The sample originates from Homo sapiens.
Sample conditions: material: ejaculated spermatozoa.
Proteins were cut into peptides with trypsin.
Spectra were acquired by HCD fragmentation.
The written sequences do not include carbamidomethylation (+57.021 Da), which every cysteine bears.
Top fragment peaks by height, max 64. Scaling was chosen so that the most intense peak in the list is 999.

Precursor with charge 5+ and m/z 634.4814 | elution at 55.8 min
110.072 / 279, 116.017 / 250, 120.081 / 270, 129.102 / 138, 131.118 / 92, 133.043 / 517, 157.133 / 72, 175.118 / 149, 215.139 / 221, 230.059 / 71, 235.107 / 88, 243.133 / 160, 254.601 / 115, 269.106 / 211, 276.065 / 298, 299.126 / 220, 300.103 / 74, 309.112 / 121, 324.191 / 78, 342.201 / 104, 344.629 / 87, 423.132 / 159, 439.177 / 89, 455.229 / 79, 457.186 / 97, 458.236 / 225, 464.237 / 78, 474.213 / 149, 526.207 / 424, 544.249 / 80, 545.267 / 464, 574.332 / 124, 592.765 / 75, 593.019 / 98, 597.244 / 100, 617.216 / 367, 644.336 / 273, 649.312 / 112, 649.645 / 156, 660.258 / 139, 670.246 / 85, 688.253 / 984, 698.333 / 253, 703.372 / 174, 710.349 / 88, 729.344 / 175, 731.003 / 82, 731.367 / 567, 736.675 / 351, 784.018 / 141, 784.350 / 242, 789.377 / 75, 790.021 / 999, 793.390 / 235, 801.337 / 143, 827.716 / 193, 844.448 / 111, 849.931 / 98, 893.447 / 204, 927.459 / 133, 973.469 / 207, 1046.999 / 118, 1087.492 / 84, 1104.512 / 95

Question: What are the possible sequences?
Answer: HMSTCALCDFCSLKLEQCHSEASLQR
How sure: firm

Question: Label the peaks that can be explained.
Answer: 110.072 = H immonium, 120.081 = F immonium, 133.043 = C(cam) immonium, 175.118 = y1, 215.139 = int. LE-CO, 243.133 = int. LE, 269.106 = b2, 276.065 = int. CD, 300.103 = b5-H2O++, 309.112 = b5++, 344.629 = b6++, 423.132 = int. CDF, 439.177 = b4-H2O, 455.229 = y8-H2O++, 457.186 = b4, 464.237 = y8++, 544.249 = y9++, 574.332 = y5, 617.216 = b5, 649.312 = y16+++, 649.645 = y16+++ isotope, 660.258 = a6, 670.246 = b6-H2O, 688.253 = b6, 698.333 = y17+++, 703.372 = y6, 729.344 = y12++, 736.675 = y18+++, 790.021 = y19+++, 793.390 = y13++, 801.337 = b7, 827.716 = y20+++, 849.931 = y14++, 893.447 = y15++, 927.459 = y8, 973.469 = y16++, 1046.999 = y17++, 1087.492 = y9, 1104.512 = y18++

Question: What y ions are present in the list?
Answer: y1, y5, y6, y8, y9, y12, y13, y14, y15, y16, y17, y18, y19 and y20.

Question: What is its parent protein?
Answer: Acrosin-binding protein (ACRBP, Q8NEB7), residues 368 to 393.